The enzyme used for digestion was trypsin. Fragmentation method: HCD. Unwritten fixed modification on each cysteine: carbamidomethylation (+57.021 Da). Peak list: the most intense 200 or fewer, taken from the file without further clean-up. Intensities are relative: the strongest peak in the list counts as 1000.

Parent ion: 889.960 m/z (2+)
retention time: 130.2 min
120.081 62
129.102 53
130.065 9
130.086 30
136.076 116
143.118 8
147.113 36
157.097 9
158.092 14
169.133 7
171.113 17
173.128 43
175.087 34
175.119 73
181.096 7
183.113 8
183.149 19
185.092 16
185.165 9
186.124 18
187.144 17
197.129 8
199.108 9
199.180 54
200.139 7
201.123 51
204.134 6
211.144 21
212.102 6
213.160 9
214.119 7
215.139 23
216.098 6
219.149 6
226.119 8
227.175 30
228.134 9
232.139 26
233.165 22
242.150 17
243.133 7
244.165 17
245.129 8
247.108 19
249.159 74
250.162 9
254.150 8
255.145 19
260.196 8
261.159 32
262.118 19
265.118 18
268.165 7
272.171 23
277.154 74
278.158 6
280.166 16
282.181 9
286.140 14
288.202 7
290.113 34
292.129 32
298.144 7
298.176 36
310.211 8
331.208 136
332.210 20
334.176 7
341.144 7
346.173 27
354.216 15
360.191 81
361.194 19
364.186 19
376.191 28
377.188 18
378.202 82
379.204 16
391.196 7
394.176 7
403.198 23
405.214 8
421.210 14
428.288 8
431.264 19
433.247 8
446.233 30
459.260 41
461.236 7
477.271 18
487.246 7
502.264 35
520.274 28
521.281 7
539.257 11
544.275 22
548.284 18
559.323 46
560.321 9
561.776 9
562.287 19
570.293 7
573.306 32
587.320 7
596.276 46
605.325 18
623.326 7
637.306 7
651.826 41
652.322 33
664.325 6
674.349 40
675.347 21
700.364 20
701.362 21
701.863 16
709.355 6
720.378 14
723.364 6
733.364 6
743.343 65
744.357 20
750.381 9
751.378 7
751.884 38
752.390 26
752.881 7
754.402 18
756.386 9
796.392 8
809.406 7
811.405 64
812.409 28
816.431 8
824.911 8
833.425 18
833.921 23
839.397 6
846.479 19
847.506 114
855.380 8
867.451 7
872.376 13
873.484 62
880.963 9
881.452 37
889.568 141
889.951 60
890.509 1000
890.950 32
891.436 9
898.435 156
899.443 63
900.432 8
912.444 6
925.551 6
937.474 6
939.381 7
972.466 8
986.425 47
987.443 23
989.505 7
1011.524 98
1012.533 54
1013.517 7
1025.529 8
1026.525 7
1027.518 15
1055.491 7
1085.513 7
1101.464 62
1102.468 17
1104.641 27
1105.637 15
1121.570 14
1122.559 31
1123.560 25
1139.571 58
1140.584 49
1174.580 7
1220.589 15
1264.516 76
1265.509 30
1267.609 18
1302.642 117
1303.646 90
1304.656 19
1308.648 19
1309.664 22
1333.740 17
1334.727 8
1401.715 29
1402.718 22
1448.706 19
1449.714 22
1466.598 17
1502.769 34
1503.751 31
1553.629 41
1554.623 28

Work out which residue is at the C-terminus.
Arginine, R.

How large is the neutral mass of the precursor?
The calculation (m/z − 1.00728) × 2 returns 1777.905 Da.

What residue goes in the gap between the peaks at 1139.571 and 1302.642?
Peak-to-peak difference 163.071; matches tyrosine (Y), residue mass 163.063.

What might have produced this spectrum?
IYTVYQLSHDIDVGR
Conf.: 0.90

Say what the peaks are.
898.435 y8; 331.208 y3; 1302.642 y11; 136.076 imm. Y; 1011.524 y9; 1303.646 y11 13C; 378.202 b3; 360.191 b3-H2O; 277.154 b2; 249.159 a2; 175.119 y1; 811.405 y7; 899.443 y8 13C; 889.951 precursor 2+; 1139.571 y10; 1012.533 y9 13C; 129.102 VG-CO internal; 201.123 TV internal; 1140.584 y10 13C; 559.323 y5; 173.128 TV-CO internal; 459.260 b4-H2O; 651.826 y11 2+; 674.349 y6; 751.884 y13 2+; 881.452 precursor-NH3 2+; 1502.769 y13; 652.322 y11 2+ 13C; 292.129 YQ internal; 1122.559 y10-NH3; 446.233 y4; 1401.715 y12; 812.409 y7 13C; 346.173 YTV-H2O internal; 232.139 y2; 752.390 y13 2+ 13C; 1123.560 y10-NH3 13C; 833.921 y14 2+ 13C; 544.275 b9-H2O 2+; 1402.718 y12 13C; 1449.714 b12 13C; 701.362 y12 2+; 675.347 y6 13C; 332.210 y3 13C; 1304.656 y11 13C2; 247.108 YT-H2O internal; 364.186 YTV internal; 361.194 b3-H2O 13C; 1448.706 b12; 265.118 YT internal; 477.271 b4; 833.425 y14 2+; 242.150 QL internal; 379.204 b3 13C; 701.863 y12 2+ 13C; 1220.589 b10; 158.092 y1-NH3; 1121.570 y10-H2O; 561.776 y10-NH3 2+; 880.963 precursor-H2O 2+; 157.097 VG internal; 560.321 y5 13C; 750.381 b6-H2O; 250.162 a2 13C; 183.113 TV-H2O internal; 824.911 y14-NH3 2+; 405.214 YQL internal; 391.196 VYQ internal; 570.293 y10 2+; 278.158 b2 13C

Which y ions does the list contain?
y1, y2, y3, y4, y5, y6, y7, y8, y9, y10, y11, y12, y13 and y14.

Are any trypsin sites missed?
Missed cleavages: none.

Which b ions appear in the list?
b2, b3, b4, b10 and b12.

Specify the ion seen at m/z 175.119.
Assignment for m/z 175.119: y1, i.e. the last residue (R), charge 1+.